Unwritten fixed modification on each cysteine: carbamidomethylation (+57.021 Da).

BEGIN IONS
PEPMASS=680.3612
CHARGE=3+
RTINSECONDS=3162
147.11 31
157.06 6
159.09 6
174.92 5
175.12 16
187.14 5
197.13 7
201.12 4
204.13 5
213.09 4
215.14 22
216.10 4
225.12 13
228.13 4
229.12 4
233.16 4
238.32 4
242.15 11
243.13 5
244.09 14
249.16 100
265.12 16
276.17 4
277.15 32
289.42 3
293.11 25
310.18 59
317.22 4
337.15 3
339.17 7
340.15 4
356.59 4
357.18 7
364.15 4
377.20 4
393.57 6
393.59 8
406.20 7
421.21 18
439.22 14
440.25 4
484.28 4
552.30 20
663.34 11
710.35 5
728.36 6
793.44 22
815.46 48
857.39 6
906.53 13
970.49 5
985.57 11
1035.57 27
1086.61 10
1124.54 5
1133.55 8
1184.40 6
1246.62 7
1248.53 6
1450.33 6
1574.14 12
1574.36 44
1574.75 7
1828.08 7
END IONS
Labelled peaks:
| m/z | ion |
|---|---|
| 147.11 | y1 +K |
| 310.18 | y2 +Y |
| 439.22 | y3 +E |
| 552.30 | y4 +L |
| 793.44 | y6 +IQ |
| 906.53 | y7 +I |
| 1035.57 | y8 +E |
| 277.15 | b2 +IY |
| 406.20 | b3 +E |
| 1133.55 | b9 |
| 1246.62 | b10 +I |
| 421.21 | y3-H2O |
| 663.34 | y5-NH3 |
| 249.16 | a2 |
| 215.14 | int(EL-CO) |
| 216.10 | int(NE-CO) |
| 225.12 | int(EL-H2O) |
| 228.13 | int(LN) |
| 242.15 | int(IQ) |
| 243.13 | int(EL) |
| 244.09 | int(NE) |
| 265.12 | int(YE-CO) |
| 293.11 | int(YE) |
| 339.17 | int(ELN-H2O) |
| 357.18 | int(ELN) |
| 484.28 | int(EIIQ) |
Likeliest peptide: IYELNENKEIIQLEYK - confident, 99%
Modifications: none; Formula: C93H147N21O30; Precursor error: -0.2 ppm; Backbone bonds with an ion: 9 of 15; Measured neutral mass: 2038.062 Da; Stretches of unproven order: I1-Y2, L4-K8, I11-Q12

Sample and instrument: The sample comes from Schistosoma mansoni. Sample details: material: esophageal fragment; time: adult, 45 days after mouse infection. The proteins underwent trypsin digestion.